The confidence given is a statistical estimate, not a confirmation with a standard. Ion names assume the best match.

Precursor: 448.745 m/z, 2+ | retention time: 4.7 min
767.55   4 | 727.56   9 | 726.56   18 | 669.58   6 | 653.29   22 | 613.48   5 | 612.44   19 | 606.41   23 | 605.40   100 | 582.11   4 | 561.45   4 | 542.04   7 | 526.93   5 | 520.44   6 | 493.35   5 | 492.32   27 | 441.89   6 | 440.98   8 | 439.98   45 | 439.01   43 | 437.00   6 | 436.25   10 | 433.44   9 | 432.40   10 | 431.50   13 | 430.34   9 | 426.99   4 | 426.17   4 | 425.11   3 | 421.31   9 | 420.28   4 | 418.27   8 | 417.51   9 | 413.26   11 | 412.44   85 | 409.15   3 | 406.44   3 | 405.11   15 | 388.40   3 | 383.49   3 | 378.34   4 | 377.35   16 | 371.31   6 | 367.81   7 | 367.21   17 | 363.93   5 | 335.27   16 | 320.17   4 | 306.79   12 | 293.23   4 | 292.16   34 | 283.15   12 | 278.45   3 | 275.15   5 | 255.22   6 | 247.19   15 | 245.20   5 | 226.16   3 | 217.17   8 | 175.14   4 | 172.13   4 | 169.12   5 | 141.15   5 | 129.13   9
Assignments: 175.14: y1 | 492.32: y4 | 605.40: y5 | 367.21: y6(2+) | 292.16: b2 | 405.11: b3 | 520.44: b4 | 275.15: b2-NH3 | 388.40: b3-NH3 | 377.35: y3 or a3 | 439.98: parent-H2O(2+) | 493.35: y4+i | 606.41: y5+i
Possible identities:
1. YKIDTTR	99%
Calculated monoisotopic mass: 895.4763 Da; Explained intensity: 38%; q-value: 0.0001; From protein: Rhodanese domain-containing protein (Tb05.28F8.480, Q57W37); Protein positions: 400-406

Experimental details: This one is from Trypanosoma brucei brucei TREU927. Sample details: strain: TREU927; material: affinity-purified mitoribosomal small subunit assembly intermediate. The proteins were cleaved with trypsin. Spectra were acquired on LTQ Orbitrap Elite. Fragment m/z values are accurate only to about 0.5.